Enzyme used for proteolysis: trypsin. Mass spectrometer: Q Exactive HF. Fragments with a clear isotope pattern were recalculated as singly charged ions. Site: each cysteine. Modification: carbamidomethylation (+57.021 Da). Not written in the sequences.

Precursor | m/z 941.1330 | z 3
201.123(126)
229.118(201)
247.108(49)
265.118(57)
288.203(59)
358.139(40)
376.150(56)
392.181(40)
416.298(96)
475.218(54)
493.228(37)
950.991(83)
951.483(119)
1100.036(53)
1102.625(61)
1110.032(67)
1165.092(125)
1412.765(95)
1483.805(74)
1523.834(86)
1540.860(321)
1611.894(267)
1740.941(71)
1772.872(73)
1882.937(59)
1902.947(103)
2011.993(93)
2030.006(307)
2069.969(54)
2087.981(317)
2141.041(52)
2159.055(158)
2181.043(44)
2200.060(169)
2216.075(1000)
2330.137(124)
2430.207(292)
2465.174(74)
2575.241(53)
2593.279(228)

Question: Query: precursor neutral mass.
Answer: Using (m/z − 1.00728) × 3, the mass is 2820.377 Da.

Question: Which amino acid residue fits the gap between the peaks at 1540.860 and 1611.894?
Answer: With a residue mass of 71.037, alanine (A) matches the gap of 71.034.

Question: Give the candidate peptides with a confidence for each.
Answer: VEYTLGEECEAPGQRPLAFEELRK
Match confidence: very high, 99%

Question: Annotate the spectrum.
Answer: a2 (201.123), b2 (229.118), internal-YT-H2O (247.108), internal-YT (265.118), b3 (392.181), y3 (416.298), b4-H2O (475.218), b4 (493.228), y16^2 (950.991), y19-NH3^2 (1100.036), y9 (1102.625), y20^2 (1165.092), y13-NH3 (1523.834), y13 (1540.860), y14 (1611.894), y15 (1740.941), y17-H2O (2011.993), y17 (2030.006), y18-H2O (2141.041), y18 (2159.055), y19 (2216.075), y21 (2430.207), y22-H2O (2575.241), y22 (2593.279)